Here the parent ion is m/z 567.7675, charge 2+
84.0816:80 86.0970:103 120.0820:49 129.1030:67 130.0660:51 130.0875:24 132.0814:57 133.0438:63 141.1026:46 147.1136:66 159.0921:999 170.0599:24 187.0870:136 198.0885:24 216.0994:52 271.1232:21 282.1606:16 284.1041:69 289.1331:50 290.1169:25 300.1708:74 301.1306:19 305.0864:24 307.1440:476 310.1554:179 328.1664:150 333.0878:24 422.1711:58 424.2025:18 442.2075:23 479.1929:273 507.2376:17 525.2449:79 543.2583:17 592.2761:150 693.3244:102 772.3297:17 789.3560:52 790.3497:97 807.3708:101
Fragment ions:
| m/z | ion |
|---|---|
| 147.11 | y1 +K |
| 307.14 | y2 +C[+57.0215] |
| 422.17 | y3 +D |
| 479.19 | y4 +G |
| 592.28 | y5 +L |
| 693.32 | y6 +T |
| 807.37 | y7 +N |
| 328.17 | b2 +[+27.9949]-LW |
| 442.21 | b3 +N |
| 543.26 | b4 +T |
| 129.10 | y1-H2O |
| 130.09 | y1-NH3 |
| 289.13 | y2-H2O |
| 290.12 | y2-NH3 |
| 789.36 | y7-H2O |
| 310.16 | b2-H2O |
| 424.20 | b3-H2O |
| 525.24 | b4-H2O |
| 300.17 | a2 |
| 198.09 | int NT-H2O |
| 216.10 | int NT |
| 301.13 | int WN |
| 333.09 | int GDC[+57.0215] |
| 84.08 | imm. K-NH3 |
| 86.10 | imm. L/I |
| 133.04 | imm. C(cam) |
| 159.09 | imm. W |
Best candidate: [+27.9949]-LWNTLGDC[+57.0215]K - 85%
Error: +2.6 ppm | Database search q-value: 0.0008 | Taxon: Sordaria macrospora | Precursor neutral mass: 1133.520 Da

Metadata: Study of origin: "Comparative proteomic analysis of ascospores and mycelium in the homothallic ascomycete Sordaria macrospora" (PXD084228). Source organism: Sordaria macrospora. Sample details: genotype: wild type; medium: SWG medium. The protein sample was treated with trypsin for digestion. Tandem mass spectra were obtained on Q Exactive HF by means of HCD fragmentation.